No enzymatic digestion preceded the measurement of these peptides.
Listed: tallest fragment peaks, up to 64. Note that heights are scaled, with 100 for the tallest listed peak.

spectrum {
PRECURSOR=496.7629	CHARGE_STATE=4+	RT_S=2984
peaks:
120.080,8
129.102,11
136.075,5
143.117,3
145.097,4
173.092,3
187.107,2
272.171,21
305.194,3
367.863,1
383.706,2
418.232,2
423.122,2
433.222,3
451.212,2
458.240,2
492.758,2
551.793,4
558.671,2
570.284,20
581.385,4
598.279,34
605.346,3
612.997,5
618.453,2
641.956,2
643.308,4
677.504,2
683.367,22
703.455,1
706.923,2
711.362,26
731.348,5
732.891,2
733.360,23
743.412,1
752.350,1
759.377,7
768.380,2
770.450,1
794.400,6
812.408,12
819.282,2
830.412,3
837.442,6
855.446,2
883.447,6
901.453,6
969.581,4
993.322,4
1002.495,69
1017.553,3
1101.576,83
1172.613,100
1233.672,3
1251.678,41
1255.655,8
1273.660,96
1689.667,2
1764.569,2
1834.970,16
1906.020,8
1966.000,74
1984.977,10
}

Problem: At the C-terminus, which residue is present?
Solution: Arginine [R].

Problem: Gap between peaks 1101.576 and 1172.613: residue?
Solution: Between the peaks lies a gap of 71.037, matching alanine (A), for which the residue mass is 71.037.

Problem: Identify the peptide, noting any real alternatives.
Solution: MRYFLTAVSRPGFGEPR
Estimated probability: 0.99

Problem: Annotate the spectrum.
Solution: 120.080 Imm-F, 136.075 Imm-Y, 145.097 internal TA-28, 173.092 internal TA, 187.107 internal VS, 272.171 y2, 367.863 y10^3, 433.222 b7-18^2, 451.212 b3, 492.758 y9-18^2, 570.284 a4, 598.279 b4, 683.367 a5, 711.362 b5, 759.377 y7, 794.400 b6-18, 812.408 b6, 855.446 a7, 883.447 b7, 1101.576 y10, 1172.613 y11, 1255.655 y12-18, 1273.660 y12, 1834.970 y16-18

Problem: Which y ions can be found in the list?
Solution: y2, y7, y10, y11 and y12.